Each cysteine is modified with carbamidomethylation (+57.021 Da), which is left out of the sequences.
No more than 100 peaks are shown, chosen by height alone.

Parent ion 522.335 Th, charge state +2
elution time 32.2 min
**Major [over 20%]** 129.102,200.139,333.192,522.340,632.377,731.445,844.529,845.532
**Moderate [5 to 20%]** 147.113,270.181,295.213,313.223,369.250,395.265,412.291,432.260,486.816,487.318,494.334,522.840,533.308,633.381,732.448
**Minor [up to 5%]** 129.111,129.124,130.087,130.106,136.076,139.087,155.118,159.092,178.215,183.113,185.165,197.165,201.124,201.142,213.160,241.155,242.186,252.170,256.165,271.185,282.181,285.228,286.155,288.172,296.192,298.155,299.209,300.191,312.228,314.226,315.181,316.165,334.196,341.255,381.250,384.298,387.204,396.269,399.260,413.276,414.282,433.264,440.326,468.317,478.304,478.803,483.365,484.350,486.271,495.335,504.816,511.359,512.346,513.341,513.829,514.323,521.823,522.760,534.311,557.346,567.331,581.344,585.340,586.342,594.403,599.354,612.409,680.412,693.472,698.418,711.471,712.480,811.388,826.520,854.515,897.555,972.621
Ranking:
- AKIVVTVWK: 99%
PTMs: none | Chemical formula: C51H86N12O11 | Calculated monoisotopic mass: 1042.6539 Da | Backbone bonds with an ion: 8 of 8 | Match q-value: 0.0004 | Measured neutral mass: 1042.655 Da
Identified fragments: y1-H2O at 129.102, y7 at 844.529, y6 at 731.445, b2 at 200.139, y7+i at 845.532, y2 at 333.192, p^2 at 522.340, y5 at 632.377, b3 at 313.223, y6+i at 732.448, y8^2 at 486.816, p^2+i at 522.840, y4 at 533.308, b3-H2O at 295.213, b4-NH3 at 395.265, b5-NH3 at 494.334, y1 at 147.113, y3 at 432.260, y5+i at 633.381, b4 at 412.291, y8^2+i at 487.318, int. IVVT at 413.276, b2-NH3 at 183.113, W immonium at 159.092, int. VVT-H2O at 282.181, y2+i at 334.196, y1-NH3 at 130.087, int. VVTV at 399.260, y8-NH3^2 at 478.304, b2+i at 201.142, int. IV at 213.160, y4+i at 534.311, b5 at 511.359, b3+i at 314.226, b7 at 711.471, int. IV-CO at 185.165, b5-NH3+i at 495.335, int. VVT at 300.191, y2-H2O at 315.181, a4 at 384.298, int. KIV at 341.255, a3 at 285.228, int. VTVW at 486.271, int. IVV at 312.228, y2-NH3 at 316.165, y7-H2O at 826.520, b6 at 612.409, b7-H2O at 693.472, b8 at 897.555, int. VW at 286.155, int. TVW at 387.204, y8-NH3^2+i at 478.803, b4-NH3+i at 396.269, b7+i at 712.480, y3+i at 433.264, int. IVVT+i at 414.282, int. VT at 201.124, b6-H2O at 594.403, y8 at 972.621, int. KIVV at 440.326, int. KI at 242.186, a5 at 483.365

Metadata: The sample: run type: standard; material: synthetic tryptic peptide pool. Instrument used: Orbitrap Fusion ETD. Fragmentation used: HCD. The peptides are synthetic standards.